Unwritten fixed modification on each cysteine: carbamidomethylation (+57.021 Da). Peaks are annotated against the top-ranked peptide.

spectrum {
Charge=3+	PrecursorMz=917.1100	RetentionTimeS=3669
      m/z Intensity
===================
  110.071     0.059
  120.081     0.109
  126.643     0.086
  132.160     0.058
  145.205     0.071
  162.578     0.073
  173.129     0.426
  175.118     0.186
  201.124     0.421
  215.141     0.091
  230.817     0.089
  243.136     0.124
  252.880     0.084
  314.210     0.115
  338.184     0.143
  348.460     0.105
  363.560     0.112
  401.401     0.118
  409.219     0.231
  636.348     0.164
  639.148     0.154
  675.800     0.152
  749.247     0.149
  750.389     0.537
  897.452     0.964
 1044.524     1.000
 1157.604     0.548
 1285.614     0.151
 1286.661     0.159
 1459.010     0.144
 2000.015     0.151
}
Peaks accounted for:
- 1044.52: y8+
- 897.45: y7+
- 1157.60: y9+
- 750.39: y6+
- 173.13: a2+
- 201.12: b2+
- 409.22: y3+
- 175.12: y1+
- 636.35: y5+
- 1286.66: y10+
- 338.18: y2+
- 243.14: int EL
- 314.21: b3+
- 120.08: imm(F)
- 215.14: int IT
Interpretation: TVITADFDNDQELEIFFNNIAYR picked at isotope +1, probability 90%
Chemical formula: C124H182N30O41
Calculated mass: 2747.3079 Da
Intensity explained: 75%
Protein: Cartilage acidic protein 1 (CRTAC1, Q9NQ79)
Location: 347-369

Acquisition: Sample species: Homo sapiens. The enzyme used for digestion was trypsin. Fragmentation technique: HCD.